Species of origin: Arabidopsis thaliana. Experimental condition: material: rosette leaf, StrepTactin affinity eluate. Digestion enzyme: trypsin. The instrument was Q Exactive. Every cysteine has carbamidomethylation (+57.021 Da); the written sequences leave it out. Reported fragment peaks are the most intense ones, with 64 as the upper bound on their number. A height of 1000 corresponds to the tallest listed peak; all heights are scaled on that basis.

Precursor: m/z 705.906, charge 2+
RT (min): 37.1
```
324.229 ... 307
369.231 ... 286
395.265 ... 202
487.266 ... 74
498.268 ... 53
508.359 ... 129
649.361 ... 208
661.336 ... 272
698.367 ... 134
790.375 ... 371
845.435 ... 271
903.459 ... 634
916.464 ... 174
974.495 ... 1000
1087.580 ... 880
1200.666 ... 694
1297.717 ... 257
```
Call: IPLLALEYEPPR
Confidence: very strong
PTMs: none | Molecular formula: C67H107N15O18 | Monoisotopic mass: 1409.7919 Da | Bond coverage: 8 of 11 | Precursor neutral mass: 1409.797 Da | Residues the ladder does not order: E9-R12
Explained peaks:
974.495 → y8
1087.580 → y9
1200.666 → y10
903.459 → y7
790.375 → y6
324.229 → b3
661.336 → y5
1297.717 → y11
649.361 → y11(2+)
395.265 → int. PLLA
498.268 → y4